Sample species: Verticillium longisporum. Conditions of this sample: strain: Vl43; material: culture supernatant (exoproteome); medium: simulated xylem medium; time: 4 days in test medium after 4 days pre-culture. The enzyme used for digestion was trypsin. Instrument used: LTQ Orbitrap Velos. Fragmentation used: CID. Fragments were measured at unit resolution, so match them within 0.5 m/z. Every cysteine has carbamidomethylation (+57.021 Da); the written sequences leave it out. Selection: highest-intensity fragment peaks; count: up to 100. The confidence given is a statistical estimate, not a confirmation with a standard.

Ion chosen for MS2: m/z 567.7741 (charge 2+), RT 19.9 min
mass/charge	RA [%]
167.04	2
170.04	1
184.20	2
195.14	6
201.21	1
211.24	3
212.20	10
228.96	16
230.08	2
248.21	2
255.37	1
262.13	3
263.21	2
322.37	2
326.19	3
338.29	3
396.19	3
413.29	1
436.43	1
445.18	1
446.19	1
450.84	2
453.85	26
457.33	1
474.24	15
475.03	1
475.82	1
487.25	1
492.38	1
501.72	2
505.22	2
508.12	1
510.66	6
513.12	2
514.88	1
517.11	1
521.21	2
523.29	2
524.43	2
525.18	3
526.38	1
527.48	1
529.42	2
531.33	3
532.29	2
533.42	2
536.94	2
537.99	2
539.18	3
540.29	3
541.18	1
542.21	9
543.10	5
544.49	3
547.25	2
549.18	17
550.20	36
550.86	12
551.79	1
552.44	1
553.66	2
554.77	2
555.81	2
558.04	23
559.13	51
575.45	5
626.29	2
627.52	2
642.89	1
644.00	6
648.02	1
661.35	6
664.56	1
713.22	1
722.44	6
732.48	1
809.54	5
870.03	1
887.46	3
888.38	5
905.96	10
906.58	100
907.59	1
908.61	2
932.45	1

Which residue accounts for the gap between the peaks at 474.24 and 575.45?
The match is threonine (T): gap 101.21, residue mass 101.05.

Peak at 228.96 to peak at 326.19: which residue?
gap=97.23; residue=proline (P); residue mass=97.05

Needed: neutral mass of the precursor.
It comes to 1133.534 Da, via (m/z − 1.00728) × 2.

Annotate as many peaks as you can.
211.24 (b2-H2O), 212.20 (b2-NH3), 228.96 (b2), 326.19 (b3), 396.19 (b4-NH3), 453.85 (y8++), 474.24 (y4), 542.21 (b5-H2O), 559.13 (prec-H2O++), 575.45 (y5), 661.35 (b6), 722.44 (y6), 809.54 (y7), 887.46 (b8), 888.38 (y8-H2O), 906.58 (y8), 907.59 (y8 iso1)

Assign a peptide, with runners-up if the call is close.
NNPSFTPETK
Confidence: very strong
Next best: nothing close

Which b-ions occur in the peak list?
b2, b3, b6 and b8.

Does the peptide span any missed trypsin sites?
There are none.

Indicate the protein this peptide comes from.
Glycoside hydrolase family 5 domain-containing protein (BN1723_012490, A0A0G4LIH6), residues 130 to 139 (other genes whose proteins hold it: 5).